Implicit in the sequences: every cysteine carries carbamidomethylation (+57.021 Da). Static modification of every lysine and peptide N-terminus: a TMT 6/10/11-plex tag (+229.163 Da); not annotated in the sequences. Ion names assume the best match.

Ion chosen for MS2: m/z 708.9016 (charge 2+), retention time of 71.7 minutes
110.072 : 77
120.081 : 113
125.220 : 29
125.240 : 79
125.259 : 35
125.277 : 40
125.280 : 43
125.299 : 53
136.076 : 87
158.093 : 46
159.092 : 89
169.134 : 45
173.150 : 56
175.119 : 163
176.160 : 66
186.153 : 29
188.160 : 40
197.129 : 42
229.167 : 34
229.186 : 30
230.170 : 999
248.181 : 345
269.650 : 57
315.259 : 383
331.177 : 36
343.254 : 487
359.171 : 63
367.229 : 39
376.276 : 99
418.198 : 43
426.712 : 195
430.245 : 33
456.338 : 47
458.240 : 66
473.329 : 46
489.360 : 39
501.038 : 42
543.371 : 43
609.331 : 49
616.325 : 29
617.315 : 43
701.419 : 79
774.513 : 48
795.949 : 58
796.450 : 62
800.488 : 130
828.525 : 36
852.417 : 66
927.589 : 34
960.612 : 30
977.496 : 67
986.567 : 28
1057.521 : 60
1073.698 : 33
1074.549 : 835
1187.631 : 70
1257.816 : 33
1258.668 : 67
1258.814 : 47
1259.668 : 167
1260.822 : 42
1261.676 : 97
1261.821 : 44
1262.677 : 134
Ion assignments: 175.119 (y_1), 617.315 (y_5), 977.496 (y_9), 1074.549 (y_10), 343.254 (b_1), 701.419 (b_5), 800.488 (b_6), 986.567 (b_7), 158.093 (y_1-17), 1057.521 (y_10-17), 315.259 (a_1), 359.171 (int PGGF), 458.240 (int PGGFV), 120.081 (Imm-F), 159.092 (Imm-W), 230.170 (cleaved tag)
Best match: LPGGFVWNAAR - secure
Matched intensity: 55%; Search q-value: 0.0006; Protein's organism: Gadus morhua; Order taken from the database: G3-F5, N8-A10

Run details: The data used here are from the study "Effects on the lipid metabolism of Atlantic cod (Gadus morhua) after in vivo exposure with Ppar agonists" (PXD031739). This one is from Gadus morhua. Sample conditions: material: liver. Protease used: trypsin. Spectra were acquired by HCD fragmentation; the instrument was Q Exactive.